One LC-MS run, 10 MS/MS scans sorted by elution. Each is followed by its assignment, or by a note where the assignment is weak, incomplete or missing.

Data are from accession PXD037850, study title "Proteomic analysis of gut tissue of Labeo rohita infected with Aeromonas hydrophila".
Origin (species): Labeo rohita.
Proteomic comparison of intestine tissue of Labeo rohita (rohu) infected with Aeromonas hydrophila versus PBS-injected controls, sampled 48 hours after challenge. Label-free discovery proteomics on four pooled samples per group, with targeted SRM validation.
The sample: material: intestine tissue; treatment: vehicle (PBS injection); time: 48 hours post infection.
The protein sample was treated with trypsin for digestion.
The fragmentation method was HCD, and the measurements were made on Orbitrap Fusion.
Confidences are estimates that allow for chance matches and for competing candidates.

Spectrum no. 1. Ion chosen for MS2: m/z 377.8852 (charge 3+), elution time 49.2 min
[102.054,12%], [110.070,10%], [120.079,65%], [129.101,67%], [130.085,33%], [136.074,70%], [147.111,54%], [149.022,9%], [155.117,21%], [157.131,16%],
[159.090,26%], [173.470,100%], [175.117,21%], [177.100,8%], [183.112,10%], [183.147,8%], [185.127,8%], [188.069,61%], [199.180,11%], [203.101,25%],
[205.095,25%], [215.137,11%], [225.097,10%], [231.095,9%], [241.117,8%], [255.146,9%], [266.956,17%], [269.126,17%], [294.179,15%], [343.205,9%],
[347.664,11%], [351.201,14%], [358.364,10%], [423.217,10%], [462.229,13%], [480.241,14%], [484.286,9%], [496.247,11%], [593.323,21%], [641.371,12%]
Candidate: none found

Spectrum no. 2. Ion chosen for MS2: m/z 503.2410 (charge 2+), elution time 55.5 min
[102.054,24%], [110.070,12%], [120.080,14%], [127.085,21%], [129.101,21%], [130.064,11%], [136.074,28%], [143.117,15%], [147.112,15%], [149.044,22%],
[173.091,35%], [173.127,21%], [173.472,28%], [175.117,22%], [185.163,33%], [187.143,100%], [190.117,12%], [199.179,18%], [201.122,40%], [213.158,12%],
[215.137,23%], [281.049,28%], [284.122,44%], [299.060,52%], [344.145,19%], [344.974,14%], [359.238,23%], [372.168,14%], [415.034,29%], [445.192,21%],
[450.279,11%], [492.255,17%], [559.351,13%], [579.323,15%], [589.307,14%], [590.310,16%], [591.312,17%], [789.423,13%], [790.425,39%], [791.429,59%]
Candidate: TDLDDIGEK 0.40 or other 0.60
Marked peaks: immonium E at 102.054, y1-H2O at 129.101, y1 at 147.112, b4 at 445.192

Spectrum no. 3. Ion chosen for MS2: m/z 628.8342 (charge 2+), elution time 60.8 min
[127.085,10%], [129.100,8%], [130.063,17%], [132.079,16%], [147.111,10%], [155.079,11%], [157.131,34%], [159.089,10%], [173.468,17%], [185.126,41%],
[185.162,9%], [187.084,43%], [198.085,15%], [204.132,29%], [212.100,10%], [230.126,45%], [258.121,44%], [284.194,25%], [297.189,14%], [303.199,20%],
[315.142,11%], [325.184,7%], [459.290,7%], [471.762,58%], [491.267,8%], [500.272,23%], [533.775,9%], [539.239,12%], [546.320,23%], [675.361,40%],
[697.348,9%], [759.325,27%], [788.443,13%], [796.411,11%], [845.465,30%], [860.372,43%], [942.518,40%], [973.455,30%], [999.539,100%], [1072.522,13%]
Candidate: AWGPGLESGVVGK 0.99
Modifications: none
Intensity explained: 59%
Residues the ladder does not order: A1-W2, G9-V10
Marked peaks: GP-CO internal at 127.085, y1-H2O at 129.100, y1 at 147.111, GP internal at 155.079, immonium W at 159.089, y2 at 204.132, GPG internal at 212.100, a2 at 230.126, b2 at 258.121, y3 at 303.199, b3 at 315.142, GPGL internal at 325.184, y5 at 459.290, y10++ at 471.762, y11-H2O++ at 491.267, y11++ at 500.272, y6 at 546.320, y7 at 675.361, y8 at 788.443, y9 at 845.465, y10 at 942.518, y11 at 999.539

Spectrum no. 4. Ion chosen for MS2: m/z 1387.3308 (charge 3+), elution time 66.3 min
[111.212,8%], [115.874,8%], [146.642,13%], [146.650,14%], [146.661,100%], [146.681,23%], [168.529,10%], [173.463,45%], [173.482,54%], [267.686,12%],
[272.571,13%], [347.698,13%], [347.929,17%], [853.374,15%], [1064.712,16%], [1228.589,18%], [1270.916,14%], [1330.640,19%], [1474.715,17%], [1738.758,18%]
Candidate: none found

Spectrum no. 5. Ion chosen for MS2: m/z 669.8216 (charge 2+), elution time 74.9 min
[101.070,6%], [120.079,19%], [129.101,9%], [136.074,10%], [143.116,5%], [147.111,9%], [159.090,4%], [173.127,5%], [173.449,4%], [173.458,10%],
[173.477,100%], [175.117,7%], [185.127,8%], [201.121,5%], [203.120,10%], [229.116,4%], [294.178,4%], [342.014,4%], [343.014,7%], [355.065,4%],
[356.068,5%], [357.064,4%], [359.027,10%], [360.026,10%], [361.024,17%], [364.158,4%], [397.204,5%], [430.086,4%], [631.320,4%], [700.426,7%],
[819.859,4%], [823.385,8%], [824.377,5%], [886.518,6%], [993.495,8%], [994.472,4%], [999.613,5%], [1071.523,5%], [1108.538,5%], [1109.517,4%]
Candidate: not identified

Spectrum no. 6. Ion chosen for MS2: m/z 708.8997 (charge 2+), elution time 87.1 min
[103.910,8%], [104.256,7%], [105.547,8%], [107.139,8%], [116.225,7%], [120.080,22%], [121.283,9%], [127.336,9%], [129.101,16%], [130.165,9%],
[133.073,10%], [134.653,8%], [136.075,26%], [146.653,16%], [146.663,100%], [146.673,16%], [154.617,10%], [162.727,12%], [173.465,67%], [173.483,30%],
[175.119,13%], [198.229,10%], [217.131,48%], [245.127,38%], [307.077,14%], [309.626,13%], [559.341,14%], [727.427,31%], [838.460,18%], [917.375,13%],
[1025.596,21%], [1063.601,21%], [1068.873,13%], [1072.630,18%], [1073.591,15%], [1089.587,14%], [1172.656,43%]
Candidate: no confident match

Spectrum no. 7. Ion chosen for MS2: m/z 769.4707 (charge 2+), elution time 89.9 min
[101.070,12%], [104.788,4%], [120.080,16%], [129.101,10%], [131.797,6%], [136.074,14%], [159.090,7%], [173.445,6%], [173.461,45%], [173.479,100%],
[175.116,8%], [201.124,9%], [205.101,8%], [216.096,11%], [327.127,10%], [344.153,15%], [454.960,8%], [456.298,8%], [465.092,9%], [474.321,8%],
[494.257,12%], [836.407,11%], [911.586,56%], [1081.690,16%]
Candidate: TNQLGIPQLVLLTK 0.90
Modifications: none
Intensity explained: 36%
Residues the ladder does not order: T1-N2, G5-I6, P7-V10, L11-K14
Marked peaks: immonium Q at 101.070, y1-H2O at 129.101, b2 at 216.096, b3-NH3 at 327.127, b3 at 344.153, y8++ at 456.298, y4 at 474.321, y8 at 911.586, y10 at 1081.690

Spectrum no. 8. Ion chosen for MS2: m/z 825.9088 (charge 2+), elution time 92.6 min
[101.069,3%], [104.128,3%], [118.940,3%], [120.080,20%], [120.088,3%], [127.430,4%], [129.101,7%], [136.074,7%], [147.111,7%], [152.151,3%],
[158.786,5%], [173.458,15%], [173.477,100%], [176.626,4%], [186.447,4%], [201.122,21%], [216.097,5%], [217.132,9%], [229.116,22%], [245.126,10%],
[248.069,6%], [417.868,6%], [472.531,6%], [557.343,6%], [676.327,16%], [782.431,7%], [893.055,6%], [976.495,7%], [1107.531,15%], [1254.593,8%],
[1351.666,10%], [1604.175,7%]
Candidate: DLAPFMENLSDGTLK 0.90
Modifications: none
Intensity explained: 38%
Residues the ladder does not order: D1-L2, E7-L14
Marked peaks: immonium F at 120.080, y1-H2O at 129.101, y1 at 147.111, a2 at 201.122, b2 at 229.116, y12++ at 676.327, y9 at 976.495, y10 at 1107.531, y11 at 1254.593, y12 at 1351.666

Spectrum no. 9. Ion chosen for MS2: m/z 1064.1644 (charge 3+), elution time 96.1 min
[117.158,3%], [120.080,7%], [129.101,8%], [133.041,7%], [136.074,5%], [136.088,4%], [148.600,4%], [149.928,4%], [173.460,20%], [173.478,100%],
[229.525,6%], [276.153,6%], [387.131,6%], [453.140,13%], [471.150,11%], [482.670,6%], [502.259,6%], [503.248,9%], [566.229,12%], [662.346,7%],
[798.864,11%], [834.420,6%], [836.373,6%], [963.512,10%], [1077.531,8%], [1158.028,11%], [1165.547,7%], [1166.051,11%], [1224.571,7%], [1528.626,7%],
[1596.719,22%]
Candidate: SLTFANNALTSSNLC[Carbamidomethyl]PDC[Carbamidomethyl]NFSTLSWIEK 0.60 or other 0.40
Marked peaks: immonium F at 120.080, y1-H2O at 129.101, immonium C(cam) at 133.041, y2 at 276.153, b5-H2O at 502.259, y5 at 662.346, y13++ at 798.864, y8 at 963.512, y13 at 1596.719

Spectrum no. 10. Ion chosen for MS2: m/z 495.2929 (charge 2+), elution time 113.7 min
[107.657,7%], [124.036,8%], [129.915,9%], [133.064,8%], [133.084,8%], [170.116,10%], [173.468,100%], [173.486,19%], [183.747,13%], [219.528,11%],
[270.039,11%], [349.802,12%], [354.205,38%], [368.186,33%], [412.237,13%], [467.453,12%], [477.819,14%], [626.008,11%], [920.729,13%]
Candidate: none found